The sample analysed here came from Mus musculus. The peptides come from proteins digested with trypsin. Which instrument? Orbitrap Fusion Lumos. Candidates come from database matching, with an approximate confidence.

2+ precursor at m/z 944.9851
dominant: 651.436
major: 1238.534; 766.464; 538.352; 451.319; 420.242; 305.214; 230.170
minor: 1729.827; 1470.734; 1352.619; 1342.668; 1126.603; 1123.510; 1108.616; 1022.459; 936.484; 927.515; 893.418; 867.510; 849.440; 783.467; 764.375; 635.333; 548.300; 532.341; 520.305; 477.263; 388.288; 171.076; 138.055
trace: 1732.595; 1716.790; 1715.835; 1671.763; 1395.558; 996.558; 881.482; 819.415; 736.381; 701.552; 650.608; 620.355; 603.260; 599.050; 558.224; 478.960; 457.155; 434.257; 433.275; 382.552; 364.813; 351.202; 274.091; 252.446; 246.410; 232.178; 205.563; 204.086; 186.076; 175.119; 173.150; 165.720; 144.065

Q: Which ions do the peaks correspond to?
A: 451.319: y1 +K[+304.2071]; 538.352: y2 +S; 651.436: y3 +L; 766.464: y4 +N[+0.9840]; 867.510: y5 +T; 996.558: y6 +E; 420.242: b1 +[+304.2071]-D; 477.263: b2 +G; 548.300: b3 +A; 635.333: b4 +S; 764.375: b5 +E; 893.418: b6 +E; 1022.459: b7 +E; 1123.510: b8 +T; 1238.534: b9 +N[+0.9840]; 520.305: a3; 736.381: a5; 305.214: tag ion

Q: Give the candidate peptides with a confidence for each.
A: [+304.2071]-DGASEEETN[+0.9840]LSK[+304.2071]
Est. probability: 99%
Runners-up: nothing close

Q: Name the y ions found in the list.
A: y1, y2, y3, y4, y5 and y6.

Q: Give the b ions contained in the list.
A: b1, b2, b3, b4, b5, b6, b7, b8 and b9.

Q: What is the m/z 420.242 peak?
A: m/z 420.242: b1, the first residue (D), charge 1+.